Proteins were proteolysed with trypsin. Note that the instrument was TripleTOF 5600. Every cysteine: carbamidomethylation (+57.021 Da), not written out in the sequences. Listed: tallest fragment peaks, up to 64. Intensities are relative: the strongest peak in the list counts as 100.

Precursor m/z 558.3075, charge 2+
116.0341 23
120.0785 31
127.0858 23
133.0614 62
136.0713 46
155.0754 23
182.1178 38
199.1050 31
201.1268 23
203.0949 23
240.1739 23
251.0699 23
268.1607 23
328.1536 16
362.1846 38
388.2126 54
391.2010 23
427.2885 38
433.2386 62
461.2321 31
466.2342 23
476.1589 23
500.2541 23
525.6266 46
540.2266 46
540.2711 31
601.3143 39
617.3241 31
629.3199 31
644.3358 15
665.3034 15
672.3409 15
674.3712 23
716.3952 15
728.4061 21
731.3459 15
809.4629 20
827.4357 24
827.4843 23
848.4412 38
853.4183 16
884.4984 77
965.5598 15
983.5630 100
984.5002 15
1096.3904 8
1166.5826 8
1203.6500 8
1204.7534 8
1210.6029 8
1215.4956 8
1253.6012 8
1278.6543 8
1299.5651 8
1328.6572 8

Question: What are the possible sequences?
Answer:
1. GPIPTYVVGVN (95%)

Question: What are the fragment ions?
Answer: 983.5630 b10, 884.4984 b9, 133.0614 y1, 388.2126 y4, 848.4412 y8, 617.3241 internal PTYVVG, 629.3199 b6, 268.1607 b3, 116.0341 y1-NH3, 127.0858 a2, 240.1739 a3, 728.4061 b7, 809.4629 b8-H2O, 965.5598 b10-H2O

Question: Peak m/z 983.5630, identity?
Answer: At m/z 983.5630 the ion is b10, which denotes the first 10 residues (GPIPTYVVGV), charge 1+.

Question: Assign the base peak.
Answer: m/z 983.5630: b10, the first 10 residues (GPIPTYVVGV), charge 1+.